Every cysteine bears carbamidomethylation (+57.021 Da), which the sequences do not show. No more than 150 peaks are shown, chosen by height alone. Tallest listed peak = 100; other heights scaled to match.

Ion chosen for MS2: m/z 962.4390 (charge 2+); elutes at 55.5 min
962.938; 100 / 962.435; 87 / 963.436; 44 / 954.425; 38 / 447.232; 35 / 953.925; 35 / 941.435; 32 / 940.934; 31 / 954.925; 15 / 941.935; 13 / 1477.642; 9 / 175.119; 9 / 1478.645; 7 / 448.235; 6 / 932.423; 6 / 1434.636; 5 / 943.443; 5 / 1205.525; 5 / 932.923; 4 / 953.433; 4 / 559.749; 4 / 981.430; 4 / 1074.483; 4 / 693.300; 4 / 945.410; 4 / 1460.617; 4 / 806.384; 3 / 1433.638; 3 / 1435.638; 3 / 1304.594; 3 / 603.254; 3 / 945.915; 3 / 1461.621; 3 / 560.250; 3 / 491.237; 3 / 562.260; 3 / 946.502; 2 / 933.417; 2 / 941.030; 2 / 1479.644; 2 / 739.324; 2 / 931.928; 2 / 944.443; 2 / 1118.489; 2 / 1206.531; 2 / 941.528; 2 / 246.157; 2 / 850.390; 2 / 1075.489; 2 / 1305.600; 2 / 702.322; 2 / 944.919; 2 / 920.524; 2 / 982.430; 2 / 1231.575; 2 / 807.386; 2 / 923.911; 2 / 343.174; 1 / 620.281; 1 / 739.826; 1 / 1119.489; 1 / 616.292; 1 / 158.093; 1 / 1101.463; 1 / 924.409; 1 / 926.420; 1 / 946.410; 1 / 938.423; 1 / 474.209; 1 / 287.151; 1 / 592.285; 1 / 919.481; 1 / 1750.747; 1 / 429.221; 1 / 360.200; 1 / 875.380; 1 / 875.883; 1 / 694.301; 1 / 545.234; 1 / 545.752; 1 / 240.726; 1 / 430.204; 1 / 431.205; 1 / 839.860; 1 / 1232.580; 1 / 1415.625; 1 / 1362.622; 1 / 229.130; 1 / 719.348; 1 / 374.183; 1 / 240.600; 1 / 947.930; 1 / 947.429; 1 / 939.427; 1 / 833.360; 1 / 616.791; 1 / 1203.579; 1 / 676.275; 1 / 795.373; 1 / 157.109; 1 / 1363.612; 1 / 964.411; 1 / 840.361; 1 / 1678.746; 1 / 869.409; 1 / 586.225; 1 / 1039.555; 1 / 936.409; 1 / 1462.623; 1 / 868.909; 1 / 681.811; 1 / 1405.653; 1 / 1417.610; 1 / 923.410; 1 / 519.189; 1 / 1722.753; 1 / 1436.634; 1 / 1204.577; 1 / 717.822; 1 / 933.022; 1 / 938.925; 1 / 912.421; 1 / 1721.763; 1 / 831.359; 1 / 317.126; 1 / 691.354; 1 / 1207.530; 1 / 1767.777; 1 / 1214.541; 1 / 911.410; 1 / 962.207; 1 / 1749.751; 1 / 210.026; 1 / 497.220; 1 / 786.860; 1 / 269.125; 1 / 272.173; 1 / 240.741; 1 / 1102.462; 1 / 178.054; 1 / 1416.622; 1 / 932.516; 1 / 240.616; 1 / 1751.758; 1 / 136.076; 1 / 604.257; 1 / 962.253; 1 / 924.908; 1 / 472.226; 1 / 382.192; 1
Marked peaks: 175.119 (y(1)), 246.157 (y(2)), 360.200 (y(3)), 447.232 (y(4)), 562.260 (y(5)), 693.300 (y(6)), 806.384 (y(7)), 943.443 (y(8)), 472.226 (y(8)^2), 1074.483 (y(9)), 1205.525 (y(10)), 1304.594 (y(11)), 1433.638 (y(12)), 795.373 (y(13)^2), 868.909 (y(14)^2), 912.421 (y(15)^2), 491.237 (b(4)), 620.281 (b(5)), 719.348 (b(6)), 850.390 (b(7)), 981.430 (b(8)), 1118.489 (b(9)), 559.749 (b(9)^2), 1231.575 (b(10)), 616.292 (b(10)^2), 1362.622 (b(11)), 681.811 (b(11)^2), 1477.642 (b(12)), 739.324 (b(12)^2), 839.860 (b(14)^2), 1749.751 (b(15)), 875.380 (b(15)^2), 157.109 (y(1)-H2O), 158.093 (y(1)-NH3), 229.130 (y(2)-NH3), 343.174 (y(3)-NH3), 429.221 (y(4)-H2O), 430.204 (y(4)-NH3), 545.234 (y(5)-NH3), 676.275 (y(6)-NH3), 926.420 (y(8)-NH3), 1415.625 (y(12)-H2O), 786.860 (y(13)-NH3^2), 317.126 (b(3)-H2O), 474.209 (b(4)-NH3), 603.254 (b(5)-NH3), 702.322 (b(6)-NH3), 833.360 (b(7)-NH3), 964.411 (b(8)-NH3), 1101.463 (b(9)-NH3), 1214.541 (b(10)-NH3), 1460.617 (b(12)-NH3), 592.285 (a(5)), 691.354 (a(6)), 1203.579 (a(10)), 1721.763 (a(15)), 953.433 (parent-H2O^2), 953.925 (parent-NH3^2), 962.435 (parent^2), 382.192 (int MHI), 497.220 (int HIMD), 448.235 (y(4) M+1), 560.250 (b(9)^2 M+1), 604.257 (b(5)-NH3 M+1), 616.791 (b(10)^2 M+1), 694.301 (y(6) M+1), 739.826 (b(12)^2 M+1), 807.386 (y(7) M+1), 840.361 (b(14)^2 M+1), 869.409 (y(14)^2 M+1), 875.883 (b(15)^2 M+1), 944.443 (y(8) M+1), 954.425 (parent-NH3^2 M+1), 954.925 (parent-NH3^2 M+2), 962.938 (parent^2 M+1), 963.436 (parent^2 M+2), 982.430 (b(8) M+1), 1075.489 (y(9) M+1), 1102.462 (b(9)-NH3 M+1), 1119.489 (b(9) M+1), 1204.577 (a(10) M+1), 1206.531 (y(10) M+1), 1207.530 (y(10) M+2), 1232.580 (b(10) M+1), 1305.600 (y(11) M+1), 1416.622 (y(12)-H2O M+1), 1434.636 (y(12) M+1), 1435.638 (y(12) M+2), 1436.634 (y(12) M+3), 1461.621 (b(12)-NH3 M+1), 1462.623 (b(12)-NH3 M+2), 1478.645 (b(12) M+1), 1479.644 (b(12) M+2), 1722.753 (a(15) M+1), 1750.747 (b(15) M+1), 1751.758 (b(15) M+2)
Leading candidate: (+43.01)-GSFREVMMHIMDSNAR
Assignment confidence: 65%

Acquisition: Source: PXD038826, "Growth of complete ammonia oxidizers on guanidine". Biological source: Candidatus Nitrospira inopinata. Cleaved with trypsin. Peptides were fragmented with HCD and the spectra were recorded on Q Exactive HF.